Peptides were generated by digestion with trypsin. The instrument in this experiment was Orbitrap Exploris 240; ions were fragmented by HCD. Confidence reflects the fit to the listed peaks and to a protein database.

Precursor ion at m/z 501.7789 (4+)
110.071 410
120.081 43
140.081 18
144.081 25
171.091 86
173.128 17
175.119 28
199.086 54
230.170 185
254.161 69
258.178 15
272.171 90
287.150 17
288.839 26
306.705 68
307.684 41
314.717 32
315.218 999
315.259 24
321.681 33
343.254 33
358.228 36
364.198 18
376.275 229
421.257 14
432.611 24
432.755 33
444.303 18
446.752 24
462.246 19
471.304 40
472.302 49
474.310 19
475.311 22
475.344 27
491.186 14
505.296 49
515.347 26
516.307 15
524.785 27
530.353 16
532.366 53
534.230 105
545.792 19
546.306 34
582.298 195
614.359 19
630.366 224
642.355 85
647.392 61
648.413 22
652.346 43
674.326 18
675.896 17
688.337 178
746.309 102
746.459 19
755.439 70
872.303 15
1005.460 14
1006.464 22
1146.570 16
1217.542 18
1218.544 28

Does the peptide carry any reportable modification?
Yes, list a TMT 6/10/11-plex tag on the N-terminus and a TMT 6/10/11-plex tag on K13.

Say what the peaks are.
120.08 immonium F, 230.17 tag ion, 254.16 int(PR), 258.18 y2-NH3 2+, 306.71 y3-NH3 2+, 315.22 y3 2+, 315.26 a1, 343.25 b1, 376.28 y1, 421.26 y5 2+, 444.30 b2, 524.79 b7 2+, 534.23 int(DFRD), 582.30 b8 2+, 630.37 b4, 688.34 b10 2+, 1146.57 b8-NH3

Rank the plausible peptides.
  [+229.1629]-LTADFRDDPDPRK[+229.1629] - very strong, 99%

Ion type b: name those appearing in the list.
b1, b2, b4, b7, b8 and b10.

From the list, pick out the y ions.
y1, y3 and y5.

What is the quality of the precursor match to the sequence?
The m/z calculates to 501.7783, so the error is +1.2 ppm.

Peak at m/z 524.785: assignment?
The ion observed at m/z 524.785 is b7 2+. It represents the first 7 residues (LTADFRD), charge 2+.